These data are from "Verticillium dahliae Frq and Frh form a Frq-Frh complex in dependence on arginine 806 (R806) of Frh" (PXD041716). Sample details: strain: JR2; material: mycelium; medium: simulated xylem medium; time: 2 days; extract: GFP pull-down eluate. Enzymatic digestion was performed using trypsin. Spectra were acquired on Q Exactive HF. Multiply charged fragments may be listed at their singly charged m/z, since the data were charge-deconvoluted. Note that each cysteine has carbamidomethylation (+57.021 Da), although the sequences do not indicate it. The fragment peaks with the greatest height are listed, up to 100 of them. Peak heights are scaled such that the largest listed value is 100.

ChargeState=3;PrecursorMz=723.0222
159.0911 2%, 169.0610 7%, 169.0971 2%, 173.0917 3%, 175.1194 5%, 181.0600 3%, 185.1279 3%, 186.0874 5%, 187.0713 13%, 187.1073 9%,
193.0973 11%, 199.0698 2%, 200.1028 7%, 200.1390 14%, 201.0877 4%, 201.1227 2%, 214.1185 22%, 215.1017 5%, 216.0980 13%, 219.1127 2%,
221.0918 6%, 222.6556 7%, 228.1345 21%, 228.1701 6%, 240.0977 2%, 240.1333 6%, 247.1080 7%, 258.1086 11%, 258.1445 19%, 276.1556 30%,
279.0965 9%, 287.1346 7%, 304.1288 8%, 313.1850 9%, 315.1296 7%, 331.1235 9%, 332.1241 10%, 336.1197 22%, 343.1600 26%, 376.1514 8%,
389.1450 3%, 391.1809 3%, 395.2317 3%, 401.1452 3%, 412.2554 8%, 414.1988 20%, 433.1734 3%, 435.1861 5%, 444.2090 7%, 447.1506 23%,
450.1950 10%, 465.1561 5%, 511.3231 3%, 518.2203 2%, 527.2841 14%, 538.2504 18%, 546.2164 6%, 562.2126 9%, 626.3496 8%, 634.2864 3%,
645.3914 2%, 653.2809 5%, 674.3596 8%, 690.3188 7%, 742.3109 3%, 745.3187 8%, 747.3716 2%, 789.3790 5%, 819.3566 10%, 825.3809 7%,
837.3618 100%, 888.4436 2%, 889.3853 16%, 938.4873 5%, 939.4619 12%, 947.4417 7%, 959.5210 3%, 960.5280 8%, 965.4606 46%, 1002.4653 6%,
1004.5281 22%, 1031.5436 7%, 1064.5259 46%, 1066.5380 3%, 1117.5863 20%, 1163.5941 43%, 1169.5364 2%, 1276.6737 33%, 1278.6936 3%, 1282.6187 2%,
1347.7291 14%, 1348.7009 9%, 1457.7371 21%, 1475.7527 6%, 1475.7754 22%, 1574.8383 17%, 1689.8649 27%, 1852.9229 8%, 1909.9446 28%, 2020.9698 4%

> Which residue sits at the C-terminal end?
K = lysine.

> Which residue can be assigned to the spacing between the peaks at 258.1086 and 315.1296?
The distance between the peaks is 57.0210, which fits the residue mass of glycine (G), 57.0215.

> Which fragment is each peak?
169.06: int(EG-H2O)
173.09: int(AE-CO)
185.13: int(AL)
187.07: int(EG)
187.11: int(DV-CO)
193.10: int(GY-CO)
200.10: int(QA)
200.14: int(VQ-CO)
201.09: int(AE)
215.10: int(DV)
221.09: int(GY)
228.13: int(VQ)
228.17: int(VK)
240.10: b3-H2O
258.11: b3
258.14: y2-H2O
276.16: y2
279.10: int(YD)
287.13: a4
313.19: int(QAL)
315.13: b4
336.12: int(GYD)
343.16: int(DVQ)
391.18: y3
412.26: int(VQAL)
414.20: int(DVQA)
435.19: int(GYDV)
538.25: y4
562.21: int(PSDFD)
653.28: y5
674.36: y12++
819.36: y7-H2O
837.36: y7
947.44: y8-H2O
965.46: y8
1002.47: b19-NH3++
1064.53: y9
1163.59: y10
1276.67: y11
1347.73: y12
1475.78: y13
1574.84: y14
1689.86: y15
1852.92: y16
1909.94: y17
2020.97: b19

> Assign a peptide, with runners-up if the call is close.
GAEGYDVQALVVKPSDFDEK
Assignment confidence: 0.98

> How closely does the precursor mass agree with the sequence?
Taking 723.0233 as the calculated m/z, the error equals -1.5 ppm.

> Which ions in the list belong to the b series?
b3, b4 and b19.